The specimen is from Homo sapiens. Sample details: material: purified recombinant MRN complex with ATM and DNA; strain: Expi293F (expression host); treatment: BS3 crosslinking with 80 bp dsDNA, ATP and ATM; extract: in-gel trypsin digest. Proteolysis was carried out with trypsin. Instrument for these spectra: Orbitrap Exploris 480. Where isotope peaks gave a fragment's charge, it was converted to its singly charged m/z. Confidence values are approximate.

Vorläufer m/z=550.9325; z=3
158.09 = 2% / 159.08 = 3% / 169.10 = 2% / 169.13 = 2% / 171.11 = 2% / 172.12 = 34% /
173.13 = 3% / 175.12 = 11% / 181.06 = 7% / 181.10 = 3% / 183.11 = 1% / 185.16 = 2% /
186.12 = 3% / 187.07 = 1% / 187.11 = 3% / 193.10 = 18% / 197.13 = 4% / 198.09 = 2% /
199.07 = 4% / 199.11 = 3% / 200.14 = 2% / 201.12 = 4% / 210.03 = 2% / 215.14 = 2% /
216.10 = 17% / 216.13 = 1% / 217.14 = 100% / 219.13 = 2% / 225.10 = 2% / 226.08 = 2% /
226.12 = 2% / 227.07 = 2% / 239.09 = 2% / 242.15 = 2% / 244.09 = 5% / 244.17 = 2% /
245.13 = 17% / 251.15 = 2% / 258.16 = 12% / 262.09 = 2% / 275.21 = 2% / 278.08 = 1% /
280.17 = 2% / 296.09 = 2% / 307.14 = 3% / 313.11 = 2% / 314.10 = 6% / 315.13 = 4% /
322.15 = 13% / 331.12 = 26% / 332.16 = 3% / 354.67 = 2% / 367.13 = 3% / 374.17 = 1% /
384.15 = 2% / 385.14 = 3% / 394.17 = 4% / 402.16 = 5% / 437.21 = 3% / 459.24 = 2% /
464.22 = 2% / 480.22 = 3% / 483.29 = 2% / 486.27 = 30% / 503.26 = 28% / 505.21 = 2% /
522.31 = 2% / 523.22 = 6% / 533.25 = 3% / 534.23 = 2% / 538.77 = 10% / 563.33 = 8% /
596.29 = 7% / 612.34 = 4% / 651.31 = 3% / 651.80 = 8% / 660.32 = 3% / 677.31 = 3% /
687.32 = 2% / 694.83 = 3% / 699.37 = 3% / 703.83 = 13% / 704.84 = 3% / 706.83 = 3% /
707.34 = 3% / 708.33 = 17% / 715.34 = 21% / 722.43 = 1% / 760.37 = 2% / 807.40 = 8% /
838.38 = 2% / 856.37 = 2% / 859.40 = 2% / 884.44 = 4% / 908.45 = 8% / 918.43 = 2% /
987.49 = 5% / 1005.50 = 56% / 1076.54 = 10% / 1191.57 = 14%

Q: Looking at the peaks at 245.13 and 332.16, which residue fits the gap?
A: The two peaks differ by 87.03; this matches serine (S), residue mass 87.03.

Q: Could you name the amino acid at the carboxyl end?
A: Lysine, K.

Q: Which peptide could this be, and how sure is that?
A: MLSQDAPTVK(cam)ESC(cam)K, probable

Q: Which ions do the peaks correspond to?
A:
ion	m/z
DA-CO internal	159.08
AP internal	169.10
PT-CO internal	171.11
LS-CO internal	173.13
PT-H2O internal	181.10
LS-H2O internal	183.11
DA internal	187.07
SQ-H2O internal	198.09
PT internal	199.11
LS internal	201.12
SQ internal	216.10
a2	217.14
QD internal	244.09
b2	245.13
y2	307.14
SQD-H2O internal	313.11
QDA internal	315.13
SQD internal	331.12
b3	332.16
y5^2	354.67
y3	394.17
SQDA internal	402.16
PTVK(cam) internal	483.29
y8^2	503.26
y4-H2O	505.21
y4	523.22
y9^2	538.77
y10^2	596.29
PTVK(cam)E internal	612.34
y11-H2O^2	651.31
y11-NH3^2	651.80
y11^2	660.32
y12-H2O^2	694.83
PTVK(cam)ES internal	699.37
y12^2	703.83
y5	708.33
y13^2	760.37
y6	807.40
y7	908.45
y8-H2O	987.49
y8	1005.50
y9	1076.54
y10	1191.57